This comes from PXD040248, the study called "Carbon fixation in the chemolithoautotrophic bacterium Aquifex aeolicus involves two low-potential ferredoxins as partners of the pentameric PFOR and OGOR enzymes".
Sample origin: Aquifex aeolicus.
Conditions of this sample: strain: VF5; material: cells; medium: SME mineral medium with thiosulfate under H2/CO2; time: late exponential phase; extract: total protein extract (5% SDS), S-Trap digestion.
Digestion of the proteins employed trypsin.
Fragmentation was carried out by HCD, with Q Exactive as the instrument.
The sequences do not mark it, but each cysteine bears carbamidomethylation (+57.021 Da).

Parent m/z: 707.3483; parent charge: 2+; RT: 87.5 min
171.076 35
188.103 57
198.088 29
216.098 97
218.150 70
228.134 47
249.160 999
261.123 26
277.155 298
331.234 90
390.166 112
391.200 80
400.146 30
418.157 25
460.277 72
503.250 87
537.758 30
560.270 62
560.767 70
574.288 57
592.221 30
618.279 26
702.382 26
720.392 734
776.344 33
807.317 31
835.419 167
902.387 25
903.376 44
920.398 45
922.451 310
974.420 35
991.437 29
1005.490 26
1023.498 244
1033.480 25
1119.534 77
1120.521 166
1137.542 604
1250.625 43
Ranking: {"YLNTSDPYELAK": "confident"}
Mods: none
Formula: C64H96N14O22
Theoretical neutral mass: 1412.6824 Da
Precursor error: -0.2 ppm
Share of listed intensity explained: 92%
Observed mass: 1412.682 Da
Order taken from the database: P7-Y8, A11-K12
What each peak is:
171.076 35 n/a
188.103 57 int(NT-CO)
198.088 29 int(NT-H2O)
216.098 97 int(NT)
218.150 70 y2
228.134 47 int(LN)
249.160 999 a2
261.123 26 int(PY)
277.155 298 b2
331.234 90 y3
390.166 112 int(PYE)
391.200 80 b3
400.146 30 n/a
418.157 25 int(NTSD)
460.277 72 y4
503.250 87 y9-H2O^2
537.758 30 n/a
560.270 62 y10-H2O^2
560.767 70 y10-NH3^2
574.288 57 int(PYELA)
592.221 30 n/a
618.279 26 n/a
702.382 26 y6-H2O
720.392 734 y6
776.344 33 n/a
807.317 31 n/a
835.419 167 y7
902.387 25 n/a
903.376 44 n/a
920.398 45 n/a
922.451 310 y8
974.420 35 n/a
991.437 29 n/a
1005.490 26 y9-H2O
1023.498 244 y9
1033.480 25 n/a
1119.534 77 y10-H2O
1120.521 166 y10-NH3
1137.542 604 y10
1250.625 43 y11